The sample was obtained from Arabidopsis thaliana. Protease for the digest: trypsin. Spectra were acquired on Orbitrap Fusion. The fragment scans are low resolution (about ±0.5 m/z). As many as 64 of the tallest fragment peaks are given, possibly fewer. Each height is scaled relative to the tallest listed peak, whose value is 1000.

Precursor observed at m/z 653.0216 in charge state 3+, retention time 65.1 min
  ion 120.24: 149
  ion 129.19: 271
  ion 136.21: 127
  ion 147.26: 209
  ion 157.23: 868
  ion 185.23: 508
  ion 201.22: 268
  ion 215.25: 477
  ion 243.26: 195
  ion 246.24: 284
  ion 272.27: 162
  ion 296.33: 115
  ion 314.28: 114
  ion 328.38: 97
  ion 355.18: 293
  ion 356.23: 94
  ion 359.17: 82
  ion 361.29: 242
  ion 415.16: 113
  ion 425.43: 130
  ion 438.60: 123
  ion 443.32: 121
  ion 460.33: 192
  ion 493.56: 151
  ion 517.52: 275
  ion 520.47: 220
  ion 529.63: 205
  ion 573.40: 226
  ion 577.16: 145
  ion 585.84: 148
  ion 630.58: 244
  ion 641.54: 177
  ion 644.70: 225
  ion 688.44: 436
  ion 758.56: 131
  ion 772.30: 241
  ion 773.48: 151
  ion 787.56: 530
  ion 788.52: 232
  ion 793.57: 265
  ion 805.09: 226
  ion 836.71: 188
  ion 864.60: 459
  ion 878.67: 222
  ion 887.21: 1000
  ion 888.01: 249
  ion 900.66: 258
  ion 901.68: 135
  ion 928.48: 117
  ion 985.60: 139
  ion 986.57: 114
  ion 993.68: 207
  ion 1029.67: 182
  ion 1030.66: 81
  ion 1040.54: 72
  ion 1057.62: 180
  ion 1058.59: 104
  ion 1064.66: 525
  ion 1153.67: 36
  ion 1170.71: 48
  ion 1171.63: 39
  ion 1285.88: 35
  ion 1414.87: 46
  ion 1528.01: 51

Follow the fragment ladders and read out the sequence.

Precursor m/z 653.0216 at 3+ works out to 1956.043 Da neutral mass.

y series, C-terminal residue first, counted from water plus a proton (19.018):
y1 147.26: +128.24 = K/Q
y2 246.24: +98.98 = V
y3 361.29: +115.05 = D
y4 460.33: +99.04 = V
y5 573.40: +113.07 = L/I
y6 688.44: +115.04 = D
y7 787.56: +99.12 = V
y8 900.66: +113.10 = L/I
y9 1029.67: +129.01 = E
y11 1285.88: +256.21 = maybe K/Q + K/Q
y12 1414.87: +128.99 = E
Gap between the last y ion and the whole peptide (MH+): 542.18 = a gap, not read here

Reading from the N-terminal end, the b series starts at a proton (1.007):
b2 185.23: +184.22 = a gap consistent with A + L/I, or P + S
b4 415.16: +229.93 = a gap consistent with D + D, or E + T, or M + V
b? 928.48: +513.32 = a gap, not read here
b? 1057.62: +129.14 = E
b? 1170.71: +113.09 = L/I

b 415.16 plus y 1414.87 differs from the neutral mass plus two protons by 128.03 = K/Q

These steps get as far as {184.22}{229.93}(K/Q)E{256.21}ELVDLVDV(K/Q), leaving the gaps open. Each L may be isoleucine.

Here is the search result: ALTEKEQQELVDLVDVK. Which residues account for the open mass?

184.22 = AL (calculated 184.121)
229.93 = TE (calculated 230.090)
256.21 = QQ (calculated 256.117)
Total: 1956.042 Da calculated, 1956.043 Da from the precursor.

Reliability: 0.99
Fragment annotation: y1-H2O = 129.19, y1 = 147.26, a2 = 157.23, b2 = 185.23, y2 = 246.24, b5(2+) = 272.27, y3 = 361.29, b4 = 415.16, y4-NH3 = 443.32, y4 = 460.33, b9-H2O(2+) = 520.47, b9(2+) = 529.63, y5 = 573.40, b10(2+) = 585.84, y6 = 688.44, y13(2+) = 772.30, y7 = 787.56, y7 13C = 788.52, y14(2+) = 836.71, y15(2+) = 887.21, y8 = 900.66, y8 13C = 901.68, b8 = 928.48, y9 = 1029.67, y9 13C = 1030.66, b9-NH3 = 1040.54, b9 = 1057.62, b9 13C = 1058.59, b10-NH3 = 1153.67, b10 = 1170.71, b10 13C = 1171.63, y11 = 1285.88, y12 = 1414.87